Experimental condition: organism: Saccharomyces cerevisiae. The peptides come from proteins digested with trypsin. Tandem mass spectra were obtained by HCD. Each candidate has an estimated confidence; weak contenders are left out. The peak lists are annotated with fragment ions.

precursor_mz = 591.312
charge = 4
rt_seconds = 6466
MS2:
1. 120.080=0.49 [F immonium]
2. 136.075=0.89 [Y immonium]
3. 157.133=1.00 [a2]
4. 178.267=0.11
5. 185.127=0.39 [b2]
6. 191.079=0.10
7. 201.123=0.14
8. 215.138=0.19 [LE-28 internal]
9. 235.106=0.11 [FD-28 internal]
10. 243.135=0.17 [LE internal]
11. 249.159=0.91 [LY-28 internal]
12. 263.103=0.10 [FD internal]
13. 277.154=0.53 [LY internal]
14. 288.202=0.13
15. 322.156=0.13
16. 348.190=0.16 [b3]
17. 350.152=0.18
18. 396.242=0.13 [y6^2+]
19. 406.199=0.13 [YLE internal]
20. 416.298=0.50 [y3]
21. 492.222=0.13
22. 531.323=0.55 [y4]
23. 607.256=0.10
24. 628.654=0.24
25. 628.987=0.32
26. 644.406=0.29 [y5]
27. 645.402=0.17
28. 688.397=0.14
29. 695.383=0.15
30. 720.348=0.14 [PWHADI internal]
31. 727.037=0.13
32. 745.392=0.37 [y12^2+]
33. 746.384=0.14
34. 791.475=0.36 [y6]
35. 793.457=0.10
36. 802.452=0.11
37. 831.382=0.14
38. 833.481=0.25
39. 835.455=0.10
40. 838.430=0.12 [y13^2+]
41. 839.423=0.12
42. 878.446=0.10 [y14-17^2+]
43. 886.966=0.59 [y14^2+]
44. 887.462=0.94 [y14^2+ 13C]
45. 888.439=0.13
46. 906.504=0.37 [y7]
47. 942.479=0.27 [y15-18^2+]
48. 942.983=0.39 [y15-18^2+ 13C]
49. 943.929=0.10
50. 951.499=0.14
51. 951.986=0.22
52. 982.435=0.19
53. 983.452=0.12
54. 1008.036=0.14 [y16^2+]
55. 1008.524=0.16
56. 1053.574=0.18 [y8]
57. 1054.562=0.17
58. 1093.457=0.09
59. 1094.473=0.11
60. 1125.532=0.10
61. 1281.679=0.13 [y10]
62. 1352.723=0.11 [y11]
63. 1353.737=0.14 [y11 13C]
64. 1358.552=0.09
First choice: ALYLEPWHADIFDFIDIRK
Posterior probability: 99%
PTMs: none; Bond coverage: 13 of 18; Measured neutral mass: 2361.219 Da